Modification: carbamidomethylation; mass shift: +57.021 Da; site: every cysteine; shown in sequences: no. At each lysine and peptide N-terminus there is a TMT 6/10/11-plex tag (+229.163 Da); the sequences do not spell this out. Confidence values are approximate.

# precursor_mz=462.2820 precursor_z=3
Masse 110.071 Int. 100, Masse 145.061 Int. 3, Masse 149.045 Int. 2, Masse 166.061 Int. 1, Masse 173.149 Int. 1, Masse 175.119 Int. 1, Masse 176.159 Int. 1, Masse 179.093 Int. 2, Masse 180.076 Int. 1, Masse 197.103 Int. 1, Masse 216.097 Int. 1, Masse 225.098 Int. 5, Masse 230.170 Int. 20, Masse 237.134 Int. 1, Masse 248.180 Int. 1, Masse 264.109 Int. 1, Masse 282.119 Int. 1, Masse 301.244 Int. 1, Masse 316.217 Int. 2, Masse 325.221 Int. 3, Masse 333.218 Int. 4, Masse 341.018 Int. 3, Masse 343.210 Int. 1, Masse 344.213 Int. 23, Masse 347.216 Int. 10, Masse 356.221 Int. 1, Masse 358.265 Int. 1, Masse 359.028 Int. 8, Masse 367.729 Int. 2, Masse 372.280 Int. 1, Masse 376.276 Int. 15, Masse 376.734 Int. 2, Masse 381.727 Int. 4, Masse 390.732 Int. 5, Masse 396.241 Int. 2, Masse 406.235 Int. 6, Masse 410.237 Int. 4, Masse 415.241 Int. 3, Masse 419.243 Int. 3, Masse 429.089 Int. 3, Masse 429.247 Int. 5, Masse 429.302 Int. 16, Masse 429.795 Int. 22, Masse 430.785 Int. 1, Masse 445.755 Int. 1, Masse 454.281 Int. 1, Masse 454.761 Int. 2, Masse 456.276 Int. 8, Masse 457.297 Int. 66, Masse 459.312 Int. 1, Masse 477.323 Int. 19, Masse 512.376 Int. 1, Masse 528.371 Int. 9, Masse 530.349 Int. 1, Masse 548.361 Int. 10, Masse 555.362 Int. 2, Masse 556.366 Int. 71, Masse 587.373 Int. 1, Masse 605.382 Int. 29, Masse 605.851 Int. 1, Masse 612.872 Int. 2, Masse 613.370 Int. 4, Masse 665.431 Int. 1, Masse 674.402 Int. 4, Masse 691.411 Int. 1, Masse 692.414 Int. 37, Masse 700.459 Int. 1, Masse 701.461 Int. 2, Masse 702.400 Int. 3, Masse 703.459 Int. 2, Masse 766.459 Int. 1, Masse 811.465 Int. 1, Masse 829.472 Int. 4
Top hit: NLVHSGATK - 99%
Elemental formula: C55[13C]8H107N15[15N]2O17 | Mass error: +0.1 ppm | Matched intensity: 84% | From protein: Bleomycin hydrolase (Blmh, P70645) | Precursor neutral mass: 1383.824 Da
Ions assigned:
- immonium H, 110.071
- internal SG, 145.061
- internal HS-CO, 197.103
- internal SGA, 216.097
- internal HS, 225.098
- cleaved tag, 230.170
- internal VH, 237.134
- internal HSG-H2O, 264.109
- internal HSG, 282.119
- a1, 316.217
- b1, 344.213
- b4++, 347.216
- y1-H2O, 358.265
- y1, 376.276
- b5-H2O++, 381.727
- b5++, 390.732
- y6-H2O++, 406.235
- b6-H2O++, 410.237
- y6++, 415.241
- b6++, 419.243
- a2, 429.302
- b7-H2O++, 445.755
- b7++, 454.761
- p-H2O+++, 456.276
- b2, 457.297
- y2-H2O, 459.312
- y2, 477.323
- a3, 528.371
- y3-H2O, 530.349
- y3, 548.361
- b3, 556.366
- y4-H2O, 587.373
- y4, 605.382
- y5-H2O, 674.402
- y5, 692.414
- y6-H2O, 811.465
- y6, 829.472

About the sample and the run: The sample comes from Rattus norvegicus. Conditions of this sample: strain: INS-1E; material: cell lysate; medium: Krebs-Ringer bicarbonate HEPES buffer; multiplexed conditions: high glucose 16.7 mM and low glucose 2.5 mM at 5, 30 and 60 min. Proteolysis was carried out with trypsin. Spectra from LTQ Orbitrap Elite.